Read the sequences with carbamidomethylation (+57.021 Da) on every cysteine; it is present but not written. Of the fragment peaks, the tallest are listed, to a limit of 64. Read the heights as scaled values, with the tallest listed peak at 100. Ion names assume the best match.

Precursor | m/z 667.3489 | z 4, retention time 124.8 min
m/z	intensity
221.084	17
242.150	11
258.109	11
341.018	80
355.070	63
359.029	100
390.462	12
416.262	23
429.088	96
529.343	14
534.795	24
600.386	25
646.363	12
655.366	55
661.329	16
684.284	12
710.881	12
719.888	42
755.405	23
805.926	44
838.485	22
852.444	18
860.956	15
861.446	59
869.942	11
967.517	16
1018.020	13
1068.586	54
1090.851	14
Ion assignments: 416.262 [y3]; 529.343 [y4]; 600.386 [y5]; 838.485 [y7]; 967.517 [y8]; 1068.586 [y9]; 534.795 [y9^2]; 655.366 [y12^2]; 719.888 [y13^2]; 755.405 [y14^2]; 805.926 [y15^2]; 869.942 [y16^2]; 646.363 [y12-H2O^2]; 710.881 [y13-H2O^2]; 860.956 [y16-H2O^2]; 861.446 [y16-NH3^2]; 684.284 [b7-H2O]; 242.150 [internal IQ]; 258.109 [internal AEG]
Sequence: NSQDGISLIQTAEGALTETHAILQR (0.90)
Modified residues: none | Theoretical neutral mass: 2665.3671 Da | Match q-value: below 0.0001 | Protein match: Flagellin (hag, P02968) | Location: 65-89 | Protein's organism: Bacillus subtilis | Precursor neutral mass: 2665.366 Da | Order not fixed by the main ion series: N1-I9, G14-L16, T19-H20, L23-R25

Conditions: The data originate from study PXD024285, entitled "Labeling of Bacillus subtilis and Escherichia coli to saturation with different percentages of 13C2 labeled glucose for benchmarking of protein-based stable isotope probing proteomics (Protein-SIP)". Species in the dataset: Escherichia coli and Bacillus subtilis subsp. subtilis 6051-HGW. Experimental condition: strain: ATCC 6051; material: cells; medium: Bacillus minimal medium with glucose; treatment: glucose-2-13C labeling; dose: 0% 13C2 glucose (natural abundance). Cleavage enzyme: trypsin. Mass spectrometer Q Exactive Plus, fragmentation HCD.